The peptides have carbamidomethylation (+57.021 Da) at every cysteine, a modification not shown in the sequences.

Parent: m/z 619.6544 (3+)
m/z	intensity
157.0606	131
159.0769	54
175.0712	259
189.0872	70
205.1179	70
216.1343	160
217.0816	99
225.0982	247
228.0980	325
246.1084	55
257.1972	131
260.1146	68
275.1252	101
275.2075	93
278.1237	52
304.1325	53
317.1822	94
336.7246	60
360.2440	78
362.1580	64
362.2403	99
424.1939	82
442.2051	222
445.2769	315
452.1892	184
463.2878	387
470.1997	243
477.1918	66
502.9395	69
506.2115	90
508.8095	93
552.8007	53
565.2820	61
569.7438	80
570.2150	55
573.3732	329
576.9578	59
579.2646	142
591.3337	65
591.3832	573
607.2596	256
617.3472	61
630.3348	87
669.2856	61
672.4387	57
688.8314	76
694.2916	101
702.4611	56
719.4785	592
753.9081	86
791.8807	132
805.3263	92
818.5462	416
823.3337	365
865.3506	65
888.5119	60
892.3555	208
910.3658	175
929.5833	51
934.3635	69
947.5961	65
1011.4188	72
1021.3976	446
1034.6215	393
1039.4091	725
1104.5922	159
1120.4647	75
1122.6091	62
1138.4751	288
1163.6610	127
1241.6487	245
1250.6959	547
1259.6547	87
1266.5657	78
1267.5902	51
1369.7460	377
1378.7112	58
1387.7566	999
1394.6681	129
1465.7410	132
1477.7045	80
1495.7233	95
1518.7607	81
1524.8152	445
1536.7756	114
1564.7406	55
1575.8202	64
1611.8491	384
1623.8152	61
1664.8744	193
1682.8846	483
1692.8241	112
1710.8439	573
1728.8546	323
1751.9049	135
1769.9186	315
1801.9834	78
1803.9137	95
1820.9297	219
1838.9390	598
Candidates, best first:
1. SSASHHSESEVKKTSKK: 0.99
Mods: none; Calculated mass: 1855.9388 Da; Mass error: +1.4 ppm; Matched intensity: 79%; Protein match: Small ribosomal subunit protein eS6 (rps-6, Q9NEN6); Precursor neutral mass: 1855.941 Da; Order not shown by the fragments: none
Ions assigned: 275.2075 y2, 362.2403 y3, 463.2878 y4, 591.3832 y5, 719.4785 y6, 360.2440 y6^2, 818.5462 y7, 947.5961 y8, 1034.6215 y9, 1163.6610 y10, 1250.6959 y11, 1387.7566 y12, 1524.8152 y13, 1611.8491 y14, 1682.8846 y15, 1769.9186 y16, 175.0712 b2, 246.1084 b3, 470.1997 b5, 607.2596 b6, 304.1325 b6^2, 694.2916 b7, 823.3337 b8, 910.3658 b9, 1039.4091 b10, 1138.4751 b11, 569.7438 b11^2, 1266.5657 b12, 1394.6681 b13, 1495.7233 b14, 791.8807 b15^2, 1710.8439 b16, 257.1972 y2-H2O, 445.2769 y4-H2O, 573.3732 y5-H2O, 929.5833 y8-H2O, 508.8095 y9-H2O^2, 1369.7460 y12-H2O, 753.9081 y13-H2O^2, 1664.8744 y15-H2O, 1751.9049 y16-H2O, 157.0606 b2-H2O, 228.0980 b3-H2O, 452.1892 b5-H2O, 805.3263 b8-H2O, 892.3555 b9-H2O, 1021.3976 b10-H2O, 1120.4647 b11-H2O, 688.8314 b13-H2O^2, 1477.7045 b14-H2O, 1564.7406 b15-H2O, 1692.8241 b16-H2O, 442.2051 a5, 579.2646 a6, 1011.4188 a10, 159.0769 SA internal, 189.0872 TS internal, 216.1343 SK internal, 217.0816 SE internal, 225.0982 SH internal, 275.1252 HH internal, 317.1822 KTS internal, 362.1580 SHH internal

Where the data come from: Sample source (organism): Caenorhabditis elegans. Recorded for this sample: strain: syp-4::ha(ie29); gfp::cosa-1(meIs8); genotype: HA-tagged SYP-4, GFP-tagged COSA-1; material: meiotic nuclei from germline; time: young adult (48 hours after L1); medium: peptone-enriched nematode growth medium with E. coli OP50; treatment: bait: anti-HA antibody (SYP-4::HA); extract: anti-HA immunoprecipitation, in-gel digestion. Proteins were proteolysed with chymotrypsin.